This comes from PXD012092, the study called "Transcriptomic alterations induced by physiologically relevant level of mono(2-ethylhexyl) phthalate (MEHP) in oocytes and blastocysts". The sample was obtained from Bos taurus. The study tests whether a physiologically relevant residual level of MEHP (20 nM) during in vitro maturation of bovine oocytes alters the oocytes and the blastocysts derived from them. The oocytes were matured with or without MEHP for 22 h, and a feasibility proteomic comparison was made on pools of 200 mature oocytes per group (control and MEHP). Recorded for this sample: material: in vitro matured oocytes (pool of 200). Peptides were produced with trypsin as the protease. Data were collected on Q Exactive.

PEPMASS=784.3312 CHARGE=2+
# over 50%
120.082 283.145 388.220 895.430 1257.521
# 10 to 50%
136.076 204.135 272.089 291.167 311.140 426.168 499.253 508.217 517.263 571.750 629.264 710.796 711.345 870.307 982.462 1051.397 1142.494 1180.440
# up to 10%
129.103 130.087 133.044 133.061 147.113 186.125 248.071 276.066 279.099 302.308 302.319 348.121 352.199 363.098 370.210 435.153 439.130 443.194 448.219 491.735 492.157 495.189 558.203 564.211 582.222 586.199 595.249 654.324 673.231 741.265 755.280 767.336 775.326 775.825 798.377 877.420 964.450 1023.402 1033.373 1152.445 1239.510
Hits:
- FYDC[Carbamidomethyl]SPSGHEPSGK, 0.99
Chemical formula: C67H94N18O24S
Calculated mass: 1566.6409 Da
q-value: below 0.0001
Organism: Bos taurus
Residues whose order the peaks leave open: none
Matched peaks: immonium F 120.082 | y1-H2O 129.103 | y1-NH3 130.087 | immonium C(cam) 133.044 | immonium Y 136.076 | y1 147.113 | y2-H2O 186.125 | y2 204.135 | internal-C[Carbamidomethyl]S 248.071 | internal-DC[Carbamidomethyl] 276.066 | internal-YD 279.099 | a2 283.145 | y3 291.167 | b2 311.140 | internal-DC[Carbamidomethyl]S 363.098 | y4-H2O 370.210 | y4 388.220 | b3 426.168 | internal-YDC[Carbamidomethyl] 439.130 | y9^2+ 448.219 | y10^2+ 491.735 | y5-H2O 499.253 | internal-PSGHE 508.217 | y5 517.263 | a4 558.203 | y11^2+ 571.750 | b4 586.199 | y12^2+ 629.264 | y6 654.324 | b5 673.231 | y13^2+ 710.796 | y7 711.345 | precursor-H2O^2+ 775.326 | precursor-H2O^2+ isotope 775.825 | y8 798.377 | y9-H2O 877.420 | y9 895.430 | y10-H2O 964.450 | y10 982.462 | a9 1023.402 | b9 1051.397 | y11 1142.494 | a10 1152.445 | b10 1180.440 | y12-H2O 1239.510 | y12 1257.521